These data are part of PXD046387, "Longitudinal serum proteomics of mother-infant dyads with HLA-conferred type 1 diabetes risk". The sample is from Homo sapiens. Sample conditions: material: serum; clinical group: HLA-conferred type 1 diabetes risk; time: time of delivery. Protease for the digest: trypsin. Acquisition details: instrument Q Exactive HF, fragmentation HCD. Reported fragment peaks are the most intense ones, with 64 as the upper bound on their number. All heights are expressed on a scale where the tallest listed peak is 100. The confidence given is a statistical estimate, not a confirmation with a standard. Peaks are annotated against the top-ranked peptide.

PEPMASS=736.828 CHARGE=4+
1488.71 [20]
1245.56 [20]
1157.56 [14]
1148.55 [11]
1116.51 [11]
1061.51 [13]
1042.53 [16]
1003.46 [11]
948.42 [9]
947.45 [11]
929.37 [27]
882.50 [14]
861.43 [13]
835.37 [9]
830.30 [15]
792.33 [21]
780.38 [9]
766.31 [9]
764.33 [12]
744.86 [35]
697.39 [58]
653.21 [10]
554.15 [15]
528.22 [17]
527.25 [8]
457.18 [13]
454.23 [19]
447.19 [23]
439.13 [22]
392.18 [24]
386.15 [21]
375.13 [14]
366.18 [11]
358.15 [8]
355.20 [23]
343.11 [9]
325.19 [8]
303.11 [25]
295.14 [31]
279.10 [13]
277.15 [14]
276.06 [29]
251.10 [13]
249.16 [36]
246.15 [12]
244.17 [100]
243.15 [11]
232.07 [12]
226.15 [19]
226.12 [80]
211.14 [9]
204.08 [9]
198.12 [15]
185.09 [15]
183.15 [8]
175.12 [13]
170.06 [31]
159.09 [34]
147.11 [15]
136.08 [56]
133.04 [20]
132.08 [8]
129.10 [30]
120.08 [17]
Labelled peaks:
- y1, 147.11
- y2, 244.17
- y6, 697.39
- y8, 882.50
- y9, 1042.53
- y10, 1157.56
- y13, 1488.71
- y13^2, 744.86
- y14^2, 780.38
- b2, 277.15
- b3, 392.18
- b6, 830.30
- b7, 929.37
- y1-H2O, 129.10
- y2-H2O, 226.15
- y3-H2O, 355.20
- a2, 249.16
- C[Carbamidomethyl]AA internal, 303.11
- VPQ internal, 325.19
- C[Carbamidomethyl]DV internal, 375.13
- PQC[Carbamidomethyl] internal, 386.15
- DYC[Carbamidomethyl] internal, 439.13
- PSFD internal, 447.19
- PQVE internal, 454.23
- PQC[Carbamidomethyl]A internal, 457.18
- PQC[Carbamidomethyl]AA internal, 528.22
- DYC[Carbamidomethyl]D internal, 554.15
- imm F, 120.08
- imm C(cam), 133.04
- imm Y, 136.08
Proposed peptide: LYDYC[Carbamidomethyl]DVPQC[Carbamidomethyl]AAPSFDC[Carbamidomethyl]GKPQVEPK [99%]
Mods: carbamidomethylation on C5, carbamidomethylation on C10 and carbamidomethylation on C17 | Calculated mass: 2943.2878 Da | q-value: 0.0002 | Protein: Plasminogen (PLG, P00747) | Position in protein: 551-575 | Protein's organism: Homo sapiens | Precursor neutral mass: 2943.283 Da | Stretches of unproven order: L1-Y2, Y4-D6, P8-A11, P13-F15, G18-K19, P20-E23